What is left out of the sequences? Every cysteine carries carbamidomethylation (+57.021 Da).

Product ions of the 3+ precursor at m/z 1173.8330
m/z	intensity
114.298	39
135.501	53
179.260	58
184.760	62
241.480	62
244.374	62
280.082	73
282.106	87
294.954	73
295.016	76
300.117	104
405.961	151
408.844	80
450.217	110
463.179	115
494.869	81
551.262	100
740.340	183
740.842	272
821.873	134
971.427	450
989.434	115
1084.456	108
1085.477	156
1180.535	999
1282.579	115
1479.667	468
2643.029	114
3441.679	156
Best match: SNDSTEQNLSDGTPMPDSYPTTPSSTDAATSESK at M+1 - tentative
Fragment matches:
int. PDS-18: 282.106
int. PDS: 300.117
y4: 450.217
int. PDSY: 463.179
y5: 551.262
y15^2+: 740.340
y15^2+ isotope: 740.842
y16^2+: 821.873
y19^2+: 971.427
b9: 989.434
y21^2+: 1085.477
y12: 1180.535
y15: 1479.667

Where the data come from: The sample is from Homo sapiens. Digest: trypsin. Fragmentation method: HCD.